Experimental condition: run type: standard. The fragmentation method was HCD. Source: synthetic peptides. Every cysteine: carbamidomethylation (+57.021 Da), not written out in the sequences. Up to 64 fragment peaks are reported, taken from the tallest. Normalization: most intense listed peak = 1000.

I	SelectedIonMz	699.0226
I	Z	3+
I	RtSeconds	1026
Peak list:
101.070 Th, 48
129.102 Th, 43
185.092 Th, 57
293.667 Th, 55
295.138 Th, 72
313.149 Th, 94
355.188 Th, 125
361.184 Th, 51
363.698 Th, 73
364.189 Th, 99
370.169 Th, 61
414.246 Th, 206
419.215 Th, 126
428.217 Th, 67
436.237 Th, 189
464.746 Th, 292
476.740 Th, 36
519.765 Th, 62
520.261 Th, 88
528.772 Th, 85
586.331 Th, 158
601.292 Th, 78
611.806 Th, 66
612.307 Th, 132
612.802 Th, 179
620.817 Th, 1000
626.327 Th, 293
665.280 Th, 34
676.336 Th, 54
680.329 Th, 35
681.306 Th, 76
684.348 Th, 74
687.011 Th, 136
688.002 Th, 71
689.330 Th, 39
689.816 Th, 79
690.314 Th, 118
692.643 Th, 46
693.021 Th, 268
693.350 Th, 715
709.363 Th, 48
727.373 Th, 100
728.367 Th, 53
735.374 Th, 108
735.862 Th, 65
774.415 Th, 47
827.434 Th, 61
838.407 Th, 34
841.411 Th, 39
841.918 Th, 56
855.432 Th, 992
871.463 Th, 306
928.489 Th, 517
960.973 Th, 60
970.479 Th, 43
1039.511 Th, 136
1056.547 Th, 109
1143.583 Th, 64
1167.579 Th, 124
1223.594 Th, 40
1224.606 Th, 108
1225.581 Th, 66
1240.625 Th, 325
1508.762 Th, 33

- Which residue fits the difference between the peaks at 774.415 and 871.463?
  The residue matching the gap of 97.048 is proline (P), residue mass 97.053.

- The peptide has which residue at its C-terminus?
  Residue: arginine (R).

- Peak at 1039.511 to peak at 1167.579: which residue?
  The spacing comes out at 128.068. That corresponds to glutamine (Q), residue mass 128.059.

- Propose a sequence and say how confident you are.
  * RGSLPDTQPSQGPSTPKGER (prob. 99%)

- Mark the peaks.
  - 101.070: Imm-Q
- 185.092: int. PS
- 293.667: y5++
- 295.138: int. QPS-H2O
- 313.149: int. QPS
- 355.188: b7-H2O++
- 361.184: y3
- 364.189: b7++
- 370.169: int. PSQG
- 414.246: b4
- 419.215: b8-H2O++
- 428.217: b8++
- 436.237: y8++
- 464.746: y9++
- 476.740: b9++
- 519.765: y10-H2O++
- 520.261: b10++
- 528.772: y10++
- 586.331: y5
- 611.806: y12-H2O++
- 612.307: y12-NH3++
- 612.802: b12++
- 620.817: y12++
- 626.327: b6
- 676.336: y13-NH3++
- 693.021: prec-H2O+++
- 693.350: prec-NH3+++
- 709.363: b7-H2O
- 727.373: b7
- 735.374: y14++
- 774.415: y7
- 827.434: a8
- 838.407: b8-NH3
- 841.411: y16++
- 841.918: y16++ isotope
- 855.432: b8
- 871.463: y8
- 928.489: y9
- 960.973: b19++
- 1039.511: b10
- 1056.547: y10
- 1143.583: y11
- 1167.579: b11
- 1223.594: y12-NH3
- 1224.606: b12
- 1240.625: y12

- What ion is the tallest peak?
  Ion: y12++. m/z: 620.817. Corresponds to the last 12 residues (PSQGPSTPKGER), charge 2+.